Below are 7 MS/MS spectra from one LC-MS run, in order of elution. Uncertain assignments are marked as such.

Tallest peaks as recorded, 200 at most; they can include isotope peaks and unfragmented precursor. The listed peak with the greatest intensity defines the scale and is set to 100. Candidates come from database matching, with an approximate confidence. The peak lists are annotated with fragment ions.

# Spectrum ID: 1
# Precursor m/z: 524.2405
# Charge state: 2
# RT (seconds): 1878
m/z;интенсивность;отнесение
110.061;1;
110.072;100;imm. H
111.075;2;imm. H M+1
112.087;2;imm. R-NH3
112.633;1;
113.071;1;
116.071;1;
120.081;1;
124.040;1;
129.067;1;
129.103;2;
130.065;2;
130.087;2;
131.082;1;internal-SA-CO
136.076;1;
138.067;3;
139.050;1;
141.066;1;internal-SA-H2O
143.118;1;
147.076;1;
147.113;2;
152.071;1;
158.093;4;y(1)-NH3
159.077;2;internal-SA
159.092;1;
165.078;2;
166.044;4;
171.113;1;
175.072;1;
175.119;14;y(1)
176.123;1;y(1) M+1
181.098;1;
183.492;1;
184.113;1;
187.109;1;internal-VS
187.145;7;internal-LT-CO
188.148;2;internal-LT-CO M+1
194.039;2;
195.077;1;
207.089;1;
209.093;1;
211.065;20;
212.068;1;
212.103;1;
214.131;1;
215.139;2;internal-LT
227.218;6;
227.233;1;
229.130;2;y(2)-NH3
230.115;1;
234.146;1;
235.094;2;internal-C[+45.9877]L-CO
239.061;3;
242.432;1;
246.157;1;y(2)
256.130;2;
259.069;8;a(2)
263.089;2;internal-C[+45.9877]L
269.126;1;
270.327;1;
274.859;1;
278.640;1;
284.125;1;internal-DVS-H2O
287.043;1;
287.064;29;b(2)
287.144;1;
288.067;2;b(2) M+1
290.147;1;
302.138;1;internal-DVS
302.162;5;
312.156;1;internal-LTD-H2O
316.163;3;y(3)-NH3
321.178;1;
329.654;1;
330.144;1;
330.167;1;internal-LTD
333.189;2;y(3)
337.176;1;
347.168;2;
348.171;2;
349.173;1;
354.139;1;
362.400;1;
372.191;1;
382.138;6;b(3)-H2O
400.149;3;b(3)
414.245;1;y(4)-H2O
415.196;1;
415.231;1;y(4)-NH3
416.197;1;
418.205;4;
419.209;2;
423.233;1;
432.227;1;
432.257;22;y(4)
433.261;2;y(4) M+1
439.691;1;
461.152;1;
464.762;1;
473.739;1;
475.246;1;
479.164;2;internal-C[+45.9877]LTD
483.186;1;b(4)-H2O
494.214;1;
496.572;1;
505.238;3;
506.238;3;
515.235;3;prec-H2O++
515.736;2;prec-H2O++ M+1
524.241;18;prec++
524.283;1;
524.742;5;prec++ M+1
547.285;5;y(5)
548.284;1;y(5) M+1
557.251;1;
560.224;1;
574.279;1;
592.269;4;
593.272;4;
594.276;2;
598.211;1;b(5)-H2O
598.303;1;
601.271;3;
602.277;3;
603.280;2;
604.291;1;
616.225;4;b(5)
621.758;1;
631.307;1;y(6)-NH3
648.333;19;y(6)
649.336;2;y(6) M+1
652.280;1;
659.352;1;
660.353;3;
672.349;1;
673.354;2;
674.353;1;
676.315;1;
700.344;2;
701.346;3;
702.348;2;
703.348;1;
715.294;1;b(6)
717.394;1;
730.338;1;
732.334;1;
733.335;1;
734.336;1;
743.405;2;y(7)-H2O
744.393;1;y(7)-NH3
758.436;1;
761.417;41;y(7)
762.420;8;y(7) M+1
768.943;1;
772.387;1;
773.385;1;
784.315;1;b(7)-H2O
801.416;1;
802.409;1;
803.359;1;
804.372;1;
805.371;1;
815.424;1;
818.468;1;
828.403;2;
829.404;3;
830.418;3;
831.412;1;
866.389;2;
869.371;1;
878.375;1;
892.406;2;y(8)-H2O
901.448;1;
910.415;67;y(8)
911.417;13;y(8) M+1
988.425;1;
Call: HC[+45.9877]LTDVSAR
Match confidence: 90%
Organism: Danio rerio
Neutral mass: 1046.466 Da

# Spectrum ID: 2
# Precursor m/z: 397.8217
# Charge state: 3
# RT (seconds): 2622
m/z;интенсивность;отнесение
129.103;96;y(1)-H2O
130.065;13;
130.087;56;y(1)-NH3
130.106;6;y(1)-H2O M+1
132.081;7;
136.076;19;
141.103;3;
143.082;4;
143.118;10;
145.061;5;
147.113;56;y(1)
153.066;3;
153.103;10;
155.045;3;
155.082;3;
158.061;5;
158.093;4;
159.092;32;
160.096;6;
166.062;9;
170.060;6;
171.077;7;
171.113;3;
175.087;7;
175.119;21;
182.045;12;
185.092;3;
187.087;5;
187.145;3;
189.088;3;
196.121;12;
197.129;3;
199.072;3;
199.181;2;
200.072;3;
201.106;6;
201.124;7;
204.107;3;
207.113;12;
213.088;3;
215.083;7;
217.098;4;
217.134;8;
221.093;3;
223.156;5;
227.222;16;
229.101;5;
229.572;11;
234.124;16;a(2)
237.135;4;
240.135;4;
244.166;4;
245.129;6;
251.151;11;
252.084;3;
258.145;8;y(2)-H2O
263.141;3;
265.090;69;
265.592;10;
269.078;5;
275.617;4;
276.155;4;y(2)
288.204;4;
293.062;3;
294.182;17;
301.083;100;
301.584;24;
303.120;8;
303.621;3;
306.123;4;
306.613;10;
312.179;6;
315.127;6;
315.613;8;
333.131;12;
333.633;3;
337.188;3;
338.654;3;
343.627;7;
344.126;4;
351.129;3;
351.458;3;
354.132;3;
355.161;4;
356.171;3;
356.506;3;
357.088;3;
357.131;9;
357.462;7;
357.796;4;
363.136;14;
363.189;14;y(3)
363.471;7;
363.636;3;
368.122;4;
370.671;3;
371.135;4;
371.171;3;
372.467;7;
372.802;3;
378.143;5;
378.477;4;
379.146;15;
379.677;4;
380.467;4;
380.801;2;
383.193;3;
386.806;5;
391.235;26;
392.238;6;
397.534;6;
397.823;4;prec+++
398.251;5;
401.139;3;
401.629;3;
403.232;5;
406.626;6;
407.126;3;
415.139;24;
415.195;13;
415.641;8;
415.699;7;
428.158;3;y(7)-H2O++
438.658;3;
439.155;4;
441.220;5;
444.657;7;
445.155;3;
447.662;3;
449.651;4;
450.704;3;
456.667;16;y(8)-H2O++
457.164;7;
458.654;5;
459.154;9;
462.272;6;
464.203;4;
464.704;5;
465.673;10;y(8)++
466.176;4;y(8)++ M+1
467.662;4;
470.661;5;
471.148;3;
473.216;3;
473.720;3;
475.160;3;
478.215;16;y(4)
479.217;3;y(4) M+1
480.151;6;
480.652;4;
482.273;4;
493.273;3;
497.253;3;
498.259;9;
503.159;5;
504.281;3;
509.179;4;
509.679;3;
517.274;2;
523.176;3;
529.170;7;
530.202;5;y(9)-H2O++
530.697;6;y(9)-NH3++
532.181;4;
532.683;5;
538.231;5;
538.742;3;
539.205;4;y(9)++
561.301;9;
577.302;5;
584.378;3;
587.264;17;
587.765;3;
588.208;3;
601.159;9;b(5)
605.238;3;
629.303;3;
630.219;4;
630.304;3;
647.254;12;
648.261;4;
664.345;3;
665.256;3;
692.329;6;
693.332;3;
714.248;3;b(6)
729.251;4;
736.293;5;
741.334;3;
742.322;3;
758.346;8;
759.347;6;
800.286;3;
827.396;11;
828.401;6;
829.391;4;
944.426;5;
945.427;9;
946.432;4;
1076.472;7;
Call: NFGEDIDSEK with a calcium ion in place of two protons (+37.947 Da) (unlocalised)
Match confidence: 90%
Organism: Danio rerio
Neutral mass: 1190.443 Da

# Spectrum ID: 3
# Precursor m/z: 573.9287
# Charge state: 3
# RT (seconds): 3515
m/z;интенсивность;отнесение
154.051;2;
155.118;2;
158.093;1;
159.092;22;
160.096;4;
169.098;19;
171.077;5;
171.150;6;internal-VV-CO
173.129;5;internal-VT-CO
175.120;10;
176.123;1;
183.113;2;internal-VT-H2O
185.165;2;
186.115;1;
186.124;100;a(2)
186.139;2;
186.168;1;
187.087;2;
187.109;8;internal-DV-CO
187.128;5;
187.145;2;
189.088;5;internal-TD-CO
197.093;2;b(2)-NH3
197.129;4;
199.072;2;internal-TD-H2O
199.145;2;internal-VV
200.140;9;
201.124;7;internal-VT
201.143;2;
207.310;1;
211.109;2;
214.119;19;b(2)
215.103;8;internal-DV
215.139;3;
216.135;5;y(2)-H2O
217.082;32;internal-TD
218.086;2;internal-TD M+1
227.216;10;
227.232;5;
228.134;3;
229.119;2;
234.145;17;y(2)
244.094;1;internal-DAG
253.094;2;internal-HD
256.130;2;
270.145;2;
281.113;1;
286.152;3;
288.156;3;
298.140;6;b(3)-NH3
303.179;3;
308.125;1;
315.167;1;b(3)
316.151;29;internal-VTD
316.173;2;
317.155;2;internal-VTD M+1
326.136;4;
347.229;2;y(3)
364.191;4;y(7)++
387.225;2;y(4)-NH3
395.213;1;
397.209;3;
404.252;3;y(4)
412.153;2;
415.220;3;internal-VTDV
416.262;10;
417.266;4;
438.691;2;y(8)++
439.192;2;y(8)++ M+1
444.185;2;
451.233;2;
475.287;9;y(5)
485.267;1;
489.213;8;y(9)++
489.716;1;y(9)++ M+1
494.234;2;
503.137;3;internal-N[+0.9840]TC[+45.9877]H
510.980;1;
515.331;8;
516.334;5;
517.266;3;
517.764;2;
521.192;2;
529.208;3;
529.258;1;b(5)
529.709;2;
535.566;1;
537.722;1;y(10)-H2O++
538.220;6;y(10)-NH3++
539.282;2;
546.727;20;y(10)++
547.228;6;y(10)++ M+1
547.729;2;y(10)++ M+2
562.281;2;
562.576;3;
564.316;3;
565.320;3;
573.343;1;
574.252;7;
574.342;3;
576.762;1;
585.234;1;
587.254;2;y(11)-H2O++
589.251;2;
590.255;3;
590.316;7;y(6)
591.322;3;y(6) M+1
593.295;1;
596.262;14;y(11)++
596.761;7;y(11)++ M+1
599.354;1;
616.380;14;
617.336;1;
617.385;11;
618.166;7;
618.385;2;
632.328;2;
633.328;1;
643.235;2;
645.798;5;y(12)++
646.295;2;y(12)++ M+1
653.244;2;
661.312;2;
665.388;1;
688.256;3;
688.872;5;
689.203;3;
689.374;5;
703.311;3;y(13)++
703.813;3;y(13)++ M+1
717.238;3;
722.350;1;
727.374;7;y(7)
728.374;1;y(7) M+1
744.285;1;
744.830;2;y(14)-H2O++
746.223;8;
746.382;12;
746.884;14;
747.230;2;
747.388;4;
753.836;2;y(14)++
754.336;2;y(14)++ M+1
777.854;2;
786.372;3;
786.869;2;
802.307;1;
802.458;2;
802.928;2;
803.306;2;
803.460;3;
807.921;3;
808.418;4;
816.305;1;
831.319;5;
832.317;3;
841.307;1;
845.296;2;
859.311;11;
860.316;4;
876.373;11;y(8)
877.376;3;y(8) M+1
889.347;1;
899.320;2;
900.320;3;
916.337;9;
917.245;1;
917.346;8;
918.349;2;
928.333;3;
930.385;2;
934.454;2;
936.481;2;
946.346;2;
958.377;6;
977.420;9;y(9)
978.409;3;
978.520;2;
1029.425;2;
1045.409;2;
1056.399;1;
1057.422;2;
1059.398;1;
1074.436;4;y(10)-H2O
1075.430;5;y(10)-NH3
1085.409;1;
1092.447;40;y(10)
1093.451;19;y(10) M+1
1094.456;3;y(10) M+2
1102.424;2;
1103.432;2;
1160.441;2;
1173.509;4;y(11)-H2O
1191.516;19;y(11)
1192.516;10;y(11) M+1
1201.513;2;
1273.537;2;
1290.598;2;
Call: NVTDVVN[+0.9840]TC[+45.9877]HDAGISK
Match confidence: 90%
Organism: Danio rerio
Neutral mass: 1718.764 Da

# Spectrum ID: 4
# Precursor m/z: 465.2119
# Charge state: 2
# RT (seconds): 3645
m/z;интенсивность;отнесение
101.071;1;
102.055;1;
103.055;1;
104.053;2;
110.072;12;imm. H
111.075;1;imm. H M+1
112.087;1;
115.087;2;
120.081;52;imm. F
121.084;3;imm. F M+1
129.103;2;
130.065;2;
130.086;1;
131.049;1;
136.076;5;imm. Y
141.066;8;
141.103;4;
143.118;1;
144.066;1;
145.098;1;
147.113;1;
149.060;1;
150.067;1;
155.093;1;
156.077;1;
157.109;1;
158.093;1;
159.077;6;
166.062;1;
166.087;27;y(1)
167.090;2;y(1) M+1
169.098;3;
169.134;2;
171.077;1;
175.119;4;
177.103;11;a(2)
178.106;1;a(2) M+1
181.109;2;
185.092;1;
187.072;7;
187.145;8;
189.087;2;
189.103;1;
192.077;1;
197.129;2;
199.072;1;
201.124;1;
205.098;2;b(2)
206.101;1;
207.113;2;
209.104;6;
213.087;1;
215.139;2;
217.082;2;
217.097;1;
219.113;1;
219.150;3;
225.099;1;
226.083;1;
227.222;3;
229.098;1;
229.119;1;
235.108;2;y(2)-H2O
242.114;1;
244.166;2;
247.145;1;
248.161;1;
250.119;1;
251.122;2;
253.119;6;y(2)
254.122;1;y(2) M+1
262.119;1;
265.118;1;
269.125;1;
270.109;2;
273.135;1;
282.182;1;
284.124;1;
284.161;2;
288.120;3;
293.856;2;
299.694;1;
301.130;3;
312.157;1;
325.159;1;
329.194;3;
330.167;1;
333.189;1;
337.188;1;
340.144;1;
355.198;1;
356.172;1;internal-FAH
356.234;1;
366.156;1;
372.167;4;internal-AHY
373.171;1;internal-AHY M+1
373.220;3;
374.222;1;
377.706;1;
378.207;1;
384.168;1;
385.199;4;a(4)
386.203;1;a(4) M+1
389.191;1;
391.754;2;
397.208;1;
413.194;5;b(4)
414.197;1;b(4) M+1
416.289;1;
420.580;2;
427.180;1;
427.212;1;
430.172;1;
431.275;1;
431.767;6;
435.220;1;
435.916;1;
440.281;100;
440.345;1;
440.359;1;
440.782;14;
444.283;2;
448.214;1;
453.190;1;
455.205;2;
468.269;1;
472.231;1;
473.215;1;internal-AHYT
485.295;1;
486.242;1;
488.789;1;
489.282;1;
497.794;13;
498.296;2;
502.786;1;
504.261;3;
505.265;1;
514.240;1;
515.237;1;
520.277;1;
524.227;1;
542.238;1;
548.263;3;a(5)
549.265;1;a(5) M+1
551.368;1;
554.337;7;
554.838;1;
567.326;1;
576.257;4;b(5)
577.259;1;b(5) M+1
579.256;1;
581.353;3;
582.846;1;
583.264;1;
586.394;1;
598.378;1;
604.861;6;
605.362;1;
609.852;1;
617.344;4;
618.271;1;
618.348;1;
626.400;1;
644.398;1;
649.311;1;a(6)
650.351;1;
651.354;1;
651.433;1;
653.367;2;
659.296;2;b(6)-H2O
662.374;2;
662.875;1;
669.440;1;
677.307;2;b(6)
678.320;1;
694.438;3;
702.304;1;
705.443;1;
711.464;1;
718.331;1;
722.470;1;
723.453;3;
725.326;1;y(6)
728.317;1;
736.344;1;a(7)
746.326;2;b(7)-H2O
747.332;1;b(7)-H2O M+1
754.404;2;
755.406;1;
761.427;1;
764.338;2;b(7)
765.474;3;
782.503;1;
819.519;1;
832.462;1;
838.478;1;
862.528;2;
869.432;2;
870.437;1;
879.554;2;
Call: GFAHYTSF
Match confidence: 70%
Other contenders: another sequence or form (30%)
Neutral mass: 928.409 Da

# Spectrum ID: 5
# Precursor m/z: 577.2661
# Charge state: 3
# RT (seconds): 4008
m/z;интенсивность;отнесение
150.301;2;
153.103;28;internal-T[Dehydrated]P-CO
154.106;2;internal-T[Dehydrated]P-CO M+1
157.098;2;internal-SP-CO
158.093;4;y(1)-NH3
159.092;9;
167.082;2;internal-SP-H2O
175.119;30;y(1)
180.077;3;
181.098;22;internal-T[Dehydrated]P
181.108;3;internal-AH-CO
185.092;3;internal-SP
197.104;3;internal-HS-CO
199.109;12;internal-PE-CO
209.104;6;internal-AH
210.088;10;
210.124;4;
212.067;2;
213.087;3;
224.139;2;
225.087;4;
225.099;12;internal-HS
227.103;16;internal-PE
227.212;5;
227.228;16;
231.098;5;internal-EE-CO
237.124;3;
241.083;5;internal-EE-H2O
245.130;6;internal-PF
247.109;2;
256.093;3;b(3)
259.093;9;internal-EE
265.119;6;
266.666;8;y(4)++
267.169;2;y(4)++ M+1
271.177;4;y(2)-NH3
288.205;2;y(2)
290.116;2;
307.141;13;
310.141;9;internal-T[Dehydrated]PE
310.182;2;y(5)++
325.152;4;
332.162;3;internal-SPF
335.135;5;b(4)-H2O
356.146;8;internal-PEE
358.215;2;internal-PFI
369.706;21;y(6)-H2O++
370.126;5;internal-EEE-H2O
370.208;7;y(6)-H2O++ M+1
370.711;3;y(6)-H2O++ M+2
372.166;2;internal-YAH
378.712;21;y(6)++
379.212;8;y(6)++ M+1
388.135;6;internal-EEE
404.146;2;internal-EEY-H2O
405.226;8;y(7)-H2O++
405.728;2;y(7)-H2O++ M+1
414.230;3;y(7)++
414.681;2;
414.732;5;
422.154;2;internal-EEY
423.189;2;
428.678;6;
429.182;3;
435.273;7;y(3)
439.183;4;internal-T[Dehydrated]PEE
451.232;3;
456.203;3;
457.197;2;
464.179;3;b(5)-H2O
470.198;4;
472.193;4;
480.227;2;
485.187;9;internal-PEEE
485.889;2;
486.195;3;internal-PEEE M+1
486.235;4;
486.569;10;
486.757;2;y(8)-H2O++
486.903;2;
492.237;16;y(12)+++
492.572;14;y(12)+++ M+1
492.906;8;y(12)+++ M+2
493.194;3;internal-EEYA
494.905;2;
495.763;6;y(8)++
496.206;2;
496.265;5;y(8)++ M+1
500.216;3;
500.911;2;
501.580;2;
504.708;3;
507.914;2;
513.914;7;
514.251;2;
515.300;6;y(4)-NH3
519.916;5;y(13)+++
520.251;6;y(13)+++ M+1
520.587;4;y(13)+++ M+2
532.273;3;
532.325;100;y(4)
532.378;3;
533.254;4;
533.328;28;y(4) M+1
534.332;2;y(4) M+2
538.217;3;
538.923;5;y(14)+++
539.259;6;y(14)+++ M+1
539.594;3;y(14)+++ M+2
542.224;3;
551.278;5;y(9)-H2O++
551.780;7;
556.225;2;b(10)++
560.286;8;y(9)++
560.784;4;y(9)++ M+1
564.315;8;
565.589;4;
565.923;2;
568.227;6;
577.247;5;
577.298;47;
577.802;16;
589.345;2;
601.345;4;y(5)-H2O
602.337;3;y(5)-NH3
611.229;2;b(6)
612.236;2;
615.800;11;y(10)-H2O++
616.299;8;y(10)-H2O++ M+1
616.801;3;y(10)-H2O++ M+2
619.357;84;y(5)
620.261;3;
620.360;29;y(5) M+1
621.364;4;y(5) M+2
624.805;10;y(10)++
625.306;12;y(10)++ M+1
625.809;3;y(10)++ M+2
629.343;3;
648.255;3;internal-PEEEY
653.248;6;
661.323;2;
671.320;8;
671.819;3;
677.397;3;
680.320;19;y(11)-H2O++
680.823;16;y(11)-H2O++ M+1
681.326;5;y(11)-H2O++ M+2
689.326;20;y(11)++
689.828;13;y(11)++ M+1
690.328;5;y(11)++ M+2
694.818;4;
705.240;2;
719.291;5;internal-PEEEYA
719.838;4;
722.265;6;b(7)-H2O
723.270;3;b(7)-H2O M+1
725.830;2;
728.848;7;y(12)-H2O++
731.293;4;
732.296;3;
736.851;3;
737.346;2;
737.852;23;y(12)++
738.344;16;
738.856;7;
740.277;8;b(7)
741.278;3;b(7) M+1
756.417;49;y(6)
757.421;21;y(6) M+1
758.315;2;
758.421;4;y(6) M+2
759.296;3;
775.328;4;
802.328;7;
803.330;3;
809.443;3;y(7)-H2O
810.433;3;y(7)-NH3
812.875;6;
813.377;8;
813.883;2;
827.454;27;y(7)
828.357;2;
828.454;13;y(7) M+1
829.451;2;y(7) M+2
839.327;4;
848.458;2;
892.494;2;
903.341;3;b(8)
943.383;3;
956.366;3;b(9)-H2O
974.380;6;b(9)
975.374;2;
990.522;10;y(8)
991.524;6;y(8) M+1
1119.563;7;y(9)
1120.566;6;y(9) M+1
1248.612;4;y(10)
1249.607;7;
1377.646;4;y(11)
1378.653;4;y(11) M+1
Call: DGT[Dehydrated]PEEEYAHSPFIR
Match confidence: 60%
Other contenders: D[Dehydrated]GTPEEEYAHSPFIR (25%); another sequence or form (15%)
The peaks do not settle the modification site.
Organism: Danio rerio
Neutral mass: 1728.776 Da

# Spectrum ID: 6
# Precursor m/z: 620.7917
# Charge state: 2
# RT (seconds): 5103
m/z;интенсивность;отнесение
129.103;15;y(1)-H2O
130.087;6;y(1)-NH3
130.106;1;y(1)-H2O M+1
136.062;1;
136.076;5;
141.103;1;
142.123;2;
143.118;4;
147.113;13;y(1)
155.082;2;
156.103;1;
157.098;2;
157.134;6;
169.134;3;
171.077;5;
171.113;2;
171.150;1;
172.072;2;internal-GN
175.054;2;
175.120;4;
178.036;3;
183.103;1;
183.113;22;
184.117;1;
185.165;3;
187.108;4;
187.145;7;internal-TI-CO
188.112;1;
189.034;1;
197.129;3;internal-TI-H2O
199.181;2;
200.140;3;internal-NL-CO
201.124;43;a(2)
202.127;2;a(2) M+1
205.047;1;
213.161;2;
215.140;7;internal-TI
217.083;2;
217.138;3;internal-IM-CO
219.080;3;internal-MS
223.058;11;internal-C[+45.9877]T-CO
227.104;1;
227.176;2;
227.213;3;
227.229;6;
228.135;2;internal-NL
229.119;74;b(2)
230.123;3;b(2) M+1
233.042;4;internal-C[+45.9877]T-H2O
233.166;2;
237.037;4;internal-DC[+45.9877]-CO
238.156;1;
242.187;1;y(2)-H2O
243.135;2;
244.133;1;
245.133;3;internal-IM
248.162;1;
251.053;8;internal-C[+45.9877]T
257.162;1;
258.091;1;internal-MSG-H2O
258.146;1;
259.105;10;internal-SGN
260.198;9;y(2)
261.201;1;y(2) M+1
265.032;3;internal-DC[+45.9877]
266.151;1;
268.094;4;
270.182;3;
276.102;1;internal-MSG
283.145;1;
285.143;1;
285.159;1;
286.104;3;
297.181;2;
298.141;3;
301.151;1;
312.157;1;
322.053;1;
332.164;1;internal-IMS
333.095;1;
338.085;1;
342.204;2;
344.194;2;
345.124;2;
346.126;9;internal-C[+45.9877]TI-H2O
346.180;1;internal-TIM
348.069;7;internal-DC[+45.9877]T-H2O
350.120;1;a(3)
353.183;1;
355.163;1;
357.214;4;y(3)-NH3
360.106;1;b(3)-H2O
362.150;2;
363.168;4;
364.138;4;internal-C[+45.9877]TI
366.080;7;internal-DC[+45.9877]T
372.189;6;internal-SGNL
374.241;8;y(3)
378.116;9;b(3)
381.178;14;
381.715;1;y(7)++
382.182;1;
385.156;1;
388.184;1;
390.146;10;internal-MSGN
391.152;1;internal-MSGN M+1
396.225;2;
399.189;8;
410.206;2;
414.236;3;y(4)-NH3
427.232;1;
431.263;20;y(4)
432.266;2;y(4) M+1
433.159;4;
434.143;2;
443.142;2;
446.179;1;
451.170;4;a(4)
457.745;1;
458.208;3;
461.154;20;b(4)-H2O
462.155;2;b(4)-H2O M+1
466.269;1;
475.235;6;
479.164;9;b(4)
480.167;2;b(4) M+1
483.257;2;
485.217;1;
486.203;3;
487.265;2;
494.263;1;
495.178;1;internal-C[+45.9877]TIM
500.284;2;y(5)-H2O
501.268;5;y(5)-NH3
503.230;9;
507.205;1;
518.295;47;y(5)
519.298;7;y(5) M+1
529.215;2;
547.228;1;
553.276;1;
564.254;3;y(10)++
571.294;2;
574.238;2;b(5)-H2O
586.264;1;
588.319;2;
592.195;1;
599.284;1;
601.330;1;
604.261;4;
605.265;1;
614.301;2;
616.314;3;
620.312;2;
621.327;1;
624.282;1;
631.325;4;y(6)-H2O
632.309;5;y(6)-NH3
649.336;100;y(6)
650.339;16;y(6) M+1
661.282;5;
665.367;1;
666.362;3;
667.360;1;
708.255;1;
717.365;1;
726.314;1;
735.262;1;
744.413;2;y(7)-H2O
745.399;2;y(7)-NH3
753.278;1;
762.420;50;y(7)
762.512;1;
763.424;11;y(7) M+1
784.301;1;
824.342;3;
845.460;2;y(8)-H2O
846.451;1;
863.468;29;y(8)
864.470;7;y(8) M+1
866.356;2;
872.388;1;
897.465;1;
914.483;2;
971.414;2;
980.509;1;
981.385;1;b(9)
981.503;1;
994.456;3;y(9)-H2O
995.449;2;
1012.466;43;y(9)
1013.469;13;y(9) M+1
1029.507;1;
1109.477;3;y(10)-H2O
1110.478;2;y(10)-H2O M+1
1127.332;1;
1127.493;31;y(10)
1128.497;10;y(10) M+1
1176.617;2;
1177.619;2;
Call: LDC[+45.9877]TIMSGNLK
Match confidence: 90%
Organism: Danio rerio
Neutral mass: 1239.569 Da

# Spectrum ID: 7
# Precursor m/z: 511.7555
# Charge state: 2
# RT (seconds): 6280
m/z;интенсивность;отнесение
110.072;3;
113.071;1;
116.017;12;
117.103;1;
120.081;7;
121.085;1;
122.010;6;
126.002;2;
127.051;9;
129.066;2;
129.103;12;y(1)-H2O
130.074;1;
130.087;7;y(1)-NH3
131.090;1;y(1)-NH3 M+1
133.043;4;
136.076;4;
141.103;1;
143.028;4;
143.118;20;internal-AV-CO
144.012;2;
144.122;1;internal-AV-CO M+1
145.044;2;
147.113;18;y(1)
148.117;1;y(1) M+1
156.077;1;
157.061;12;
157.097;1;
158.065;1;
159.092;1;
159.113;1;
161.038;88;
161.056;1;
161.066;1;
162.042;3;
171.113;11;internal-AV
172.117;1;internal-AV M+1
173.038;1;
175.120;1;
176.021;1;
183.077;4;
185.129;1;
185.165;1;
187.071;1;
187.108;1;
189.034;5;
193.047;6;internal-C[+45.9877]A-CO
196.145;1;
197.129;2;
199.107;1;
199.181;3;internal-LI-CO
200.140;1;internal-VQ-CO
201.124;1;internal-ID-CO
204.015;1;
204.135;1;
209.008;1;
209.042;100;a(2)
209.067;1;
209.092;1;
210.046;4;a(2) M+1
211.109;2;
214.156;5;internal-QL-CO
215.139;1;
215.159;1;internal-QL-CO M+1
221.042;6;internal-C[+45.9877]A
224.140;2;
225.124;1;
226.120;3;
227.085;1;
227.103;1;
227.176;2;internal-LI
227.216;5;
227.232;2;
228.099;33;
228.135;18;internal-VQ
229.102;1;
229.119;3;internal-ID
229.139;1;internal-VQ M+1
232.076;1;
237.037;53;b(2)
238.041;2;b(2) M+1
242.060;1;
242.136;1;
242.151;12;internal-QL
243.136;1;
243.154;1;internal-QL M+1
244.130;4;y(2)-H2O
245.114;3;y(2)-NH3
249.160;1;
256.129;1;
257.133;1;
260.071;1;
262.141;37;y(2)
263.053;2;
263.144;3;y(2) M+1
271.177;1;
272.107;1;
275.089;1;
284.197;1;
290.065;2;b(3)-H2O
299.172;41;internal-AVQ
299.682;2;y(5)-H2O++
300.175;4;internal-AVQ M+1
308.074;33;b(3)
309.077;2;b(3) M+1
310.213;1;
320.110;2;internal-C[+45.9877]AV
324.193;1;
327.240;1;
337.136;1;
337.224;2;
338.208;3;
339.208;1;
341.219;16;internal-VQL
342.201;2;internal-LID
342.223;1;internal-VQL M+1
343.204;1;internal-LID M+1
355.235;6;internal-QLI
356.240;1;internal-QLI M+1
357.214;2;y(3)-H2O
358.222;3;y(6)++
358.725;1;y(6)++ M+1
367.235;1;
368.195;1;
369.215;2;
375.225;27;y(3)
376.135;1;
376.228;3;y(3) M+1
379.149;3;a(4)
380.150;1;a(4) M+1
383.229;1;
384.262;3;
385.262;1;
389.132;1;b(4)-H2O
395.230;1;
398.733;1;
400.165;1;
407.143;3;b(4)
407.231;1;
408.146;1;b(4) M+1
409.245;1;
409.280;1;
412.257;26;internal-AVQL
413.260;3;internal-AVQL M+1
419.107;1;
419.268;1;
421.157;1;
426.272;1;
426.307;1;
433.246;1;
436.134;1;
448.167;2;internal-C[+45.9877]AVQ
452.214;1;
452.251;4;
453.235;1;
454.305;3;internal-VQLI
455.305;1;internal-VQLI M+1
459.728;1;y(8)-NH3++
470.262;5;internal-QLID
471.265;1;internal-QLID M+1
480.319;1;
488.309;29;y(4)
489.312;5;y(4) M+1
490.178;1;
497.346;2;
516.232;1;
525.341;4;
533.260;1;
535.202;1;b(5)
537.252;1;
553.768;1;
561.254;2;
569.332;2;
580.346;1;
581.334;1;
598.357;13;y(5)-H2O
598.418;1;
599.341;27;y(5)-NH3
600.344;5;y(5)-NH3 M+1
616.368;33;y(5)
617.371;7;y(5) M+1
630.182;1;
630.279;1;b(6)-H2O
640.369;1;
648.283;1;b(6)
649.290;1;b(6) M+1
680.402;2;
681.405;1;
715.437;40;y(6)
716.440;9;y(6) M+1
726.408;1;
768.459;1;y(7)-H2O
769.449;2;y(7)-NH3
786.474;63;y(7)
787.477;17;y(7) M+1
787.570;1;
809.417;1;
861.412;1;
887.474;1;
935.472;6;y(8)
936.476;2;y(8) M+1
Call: SC[+45.9877]AVQLIDK
Match confidence: 90%
Organism: Danio rerio
Neutral mass: 1021.496 Da

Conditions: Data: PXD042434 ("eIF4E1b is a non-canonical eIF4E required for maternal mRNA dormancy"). The origin of the sample is Danio rerio. Proteins were subjected to digestion with trypsin. Ions fragmented via HCD.